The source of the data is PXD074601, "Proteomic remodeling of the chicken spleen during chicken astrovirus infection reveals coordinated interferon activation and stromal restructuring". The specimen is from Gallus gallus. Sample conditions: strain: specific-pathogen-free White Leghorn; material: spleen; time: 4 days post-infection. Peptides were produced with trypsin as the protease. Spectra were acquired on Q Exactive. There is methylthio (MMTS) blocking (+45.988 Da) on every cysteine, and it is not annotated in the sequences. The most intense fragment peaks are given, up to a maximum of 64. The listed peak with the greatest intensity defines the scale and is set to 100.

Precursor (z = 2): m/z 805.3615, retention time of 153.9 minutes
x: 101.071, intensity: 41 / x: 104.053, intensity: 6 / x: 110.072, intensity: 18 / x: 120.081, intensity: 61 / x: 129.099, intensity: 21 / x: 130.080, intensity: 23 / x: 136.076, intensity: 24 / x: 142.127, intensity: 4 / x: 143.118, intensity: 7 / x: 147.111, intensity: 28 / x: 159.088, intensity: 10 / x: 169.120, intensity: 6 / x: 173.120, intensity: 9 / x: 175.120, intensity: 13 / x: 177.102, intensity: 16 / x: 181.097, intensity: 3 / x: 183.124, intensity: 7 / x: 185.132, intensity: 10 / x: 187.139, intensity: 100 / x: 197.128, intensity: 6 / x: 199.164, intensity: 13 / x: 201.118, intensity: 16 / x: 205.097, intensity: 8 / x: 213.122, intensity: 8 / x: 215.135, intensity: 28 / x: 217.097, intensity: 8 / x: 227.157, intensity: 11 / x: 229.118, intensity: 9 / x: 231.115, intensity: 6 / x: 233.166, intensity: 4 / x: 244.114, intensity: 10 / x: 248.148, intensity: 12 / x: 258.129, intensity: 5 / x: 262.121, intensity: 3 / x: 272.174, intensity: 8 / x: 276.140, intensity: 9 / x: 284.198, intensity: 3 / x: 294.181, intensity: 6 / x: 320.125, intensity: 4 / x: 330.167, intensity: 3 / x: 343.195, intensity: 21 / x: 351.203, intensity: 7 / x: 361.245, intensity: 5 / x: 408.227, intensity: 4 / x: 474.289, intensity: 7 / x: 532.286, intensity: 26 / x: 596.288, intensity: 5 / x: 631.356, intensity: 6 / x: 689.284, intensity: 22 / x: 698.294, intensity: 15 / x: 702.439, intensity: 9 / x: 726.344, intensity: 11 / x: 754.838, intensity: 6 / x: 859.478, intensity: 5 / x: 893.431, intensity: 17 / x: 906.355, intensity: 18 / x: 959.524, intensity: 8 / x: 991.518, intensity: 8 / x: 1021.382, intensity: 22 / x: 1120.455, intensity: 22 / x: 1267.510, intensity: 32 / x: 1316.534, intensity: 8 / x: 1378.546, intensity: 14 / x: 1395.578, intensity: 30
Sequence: TIQFVDWCPTGFK with a sodium ion in place of a proton (+21.982 Da) (unlocalised)
Certainty: highly likely, 90%
Measured neutral mass: 1608.708 Da
Marked peaks:
* 147.111 = y1
* 294.181 = y2
* 351.203 = y3
* 698.294 = y6
* 1021.382 = y8
* 1120.455 = y9
* 1267.510 = y10
* 1395.578 = y11
* 754.838 = y12++
* 343.195 = b3
* 726.344 = b6
* 1316.534 = b11
* 532.286 = y5-NH3
* 1378.546 = y11-NH3
* 689.284 = y11-H2O++
* 197.128 = b2-H2O
* 101.071 = imm. Q
* 120.081 = imm. F